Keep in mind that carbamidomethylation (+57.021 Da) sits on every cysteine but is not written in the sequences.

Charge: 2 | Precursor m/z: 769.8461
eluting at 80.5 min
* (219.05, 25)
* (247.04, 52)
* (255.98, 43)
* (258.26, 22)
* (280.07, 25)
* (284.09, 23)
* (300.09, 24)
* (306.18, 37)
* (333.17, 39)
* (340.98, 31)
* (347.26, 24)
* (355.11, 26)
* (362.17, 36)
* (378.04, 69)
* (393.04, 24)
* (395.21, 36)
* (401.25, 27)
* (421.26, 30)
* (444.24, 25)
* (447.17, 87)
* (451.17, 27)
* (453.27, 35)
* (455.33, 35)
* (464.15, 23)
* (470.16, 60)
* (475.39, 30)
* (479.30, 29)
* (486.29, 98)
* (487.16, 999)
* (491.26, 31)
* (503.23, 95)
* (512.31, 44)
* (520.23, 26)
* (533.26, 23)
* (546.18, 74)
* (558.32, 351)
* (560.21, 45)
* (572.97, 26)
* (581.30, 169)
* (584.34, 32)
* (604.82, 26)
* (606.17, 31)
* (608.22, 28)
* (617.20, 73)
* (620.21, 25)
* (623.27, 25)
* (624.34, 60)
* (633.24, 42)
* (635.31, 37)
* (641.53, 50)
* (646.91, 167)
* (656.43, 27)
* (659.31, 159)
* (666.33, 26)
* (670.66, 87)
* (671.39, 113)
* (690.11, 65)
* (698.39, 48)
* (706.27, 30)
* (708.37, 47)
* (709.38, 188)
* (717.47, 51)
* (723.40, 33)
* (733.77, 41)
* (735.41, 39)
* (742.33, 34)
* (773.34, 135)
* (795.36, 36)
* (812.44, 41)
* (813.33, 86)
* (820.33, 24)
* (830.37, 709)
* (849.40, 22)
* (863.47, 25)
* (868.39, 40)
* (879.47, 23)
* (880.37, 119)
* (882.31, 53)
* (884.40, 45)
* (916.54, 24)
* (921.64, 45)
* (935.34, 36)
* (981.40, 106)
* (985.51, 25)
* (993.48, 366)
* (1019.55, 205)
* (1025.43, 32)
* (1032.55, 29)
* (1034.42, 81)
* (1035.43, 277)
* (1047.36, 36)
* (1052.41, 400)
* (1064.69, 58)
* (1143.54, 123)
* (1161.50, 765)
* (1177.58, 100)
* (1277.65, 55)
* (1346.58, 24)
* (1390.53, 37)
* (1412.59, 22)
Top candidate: DMMPAYGNTAPQSR
Probability: 0.99
Intensity explained: 65%; Organism: Leishmania donovani; Observed mass: 1537.678 Da
What each peak is: {"219.05": "a2+", "247.04": "b2+", "378.04": "b3+", "447.17": "a4+", "487.16": "y4+", "546.18": "b5+", "558.32": "y5+", "581.30": "y11++", "646.91": "y12++", "659.31": "y6+", "709.38": "b6+", "773.34": "y7+", "812.44": "y8-H2O+", "813.33": "y8-NH3+", "830.37": "y8+", "880.37": "b8+", "981.40": "b9+", "993.48": "y9+", "1034.42": "b10-H2O+", "1035.43": "b10-NH3+", "1052.41": "b10+", "1143.54": "y11-H2O+", "1161.50": "y11+", "1277.65": "b12+", "1346.58": "b13-H2O+"}

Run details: Sampled organism(s): Leishmania donovani. Deep proteome profiling of Leishmania donovani HU3 promastigotes used for proteogenomic re-annotation of the genome, including new protein-coding genes, N-terminal extensions and post-translational modifications. A single cultured sample was digested by different procedures (S-Trap or in-gel, trypsin or chymotrypsin) and analysed by LC-MS/MS; there are no experimental groups. Sample conditions: strain: HU3; material: promastigote cells; time: mid-logarithmic growth phase; medium: RPMI with 10% fetal bovine serum and hemin. The protease used was trypsin. Spectra were acquired on LTQ Orbitrap Velos. Expect fragment mass errors of up to 0.5 m/z.